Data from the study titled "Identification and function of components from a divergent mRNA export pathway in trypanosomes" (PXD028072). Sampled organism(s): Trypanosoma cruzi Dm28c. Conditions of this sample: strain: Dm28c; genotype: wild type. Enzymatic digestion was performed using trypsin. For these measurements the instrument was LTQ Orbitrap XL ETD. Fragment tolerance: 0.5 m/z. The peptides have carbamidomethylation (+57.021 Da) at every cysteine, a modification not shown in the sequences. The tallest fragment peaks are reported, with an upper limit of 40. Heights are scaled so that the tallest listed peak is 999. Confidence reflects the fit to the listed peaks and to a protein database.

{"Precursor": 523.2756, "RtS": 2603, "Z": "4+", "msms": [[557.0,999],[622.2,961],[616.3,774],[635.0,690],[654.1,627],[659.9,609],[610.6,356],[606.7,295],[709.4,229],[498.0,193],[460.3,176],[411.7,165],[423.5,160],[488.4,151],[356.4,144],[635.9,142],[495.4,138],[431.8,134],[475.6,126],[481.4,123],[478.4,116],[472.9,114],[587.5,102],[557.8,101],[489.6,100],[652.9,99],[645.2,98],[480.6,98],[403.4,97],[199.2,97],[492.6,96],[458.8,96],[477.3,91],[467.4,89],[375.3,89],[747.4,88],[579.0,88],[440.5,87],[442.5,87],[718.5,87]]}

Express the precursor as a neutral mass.
Computed: 2089.073 Da. Method: (m/z − 1.00728) × 4.

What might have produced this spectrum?
LLEHSNQGVVEHCVLSIR - almost certain

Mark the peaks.
375.3 (y3) | 488.4 (y4) | 587.5 (y5) | 747.4 (y6) | 557.0 (y9 2+) | 606.7 (y10 2+) | 635.0 (y11 2+) | 622.2 (y16 3+) | 659.9 (y17 3+) | 356.4 (b3) | 440.5 (b8 2+)

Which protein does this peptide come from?
Uncharacterized protein (TCDM_04545, V5B0R0), residues 243 to 260.

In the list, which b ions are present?
b3 and b8.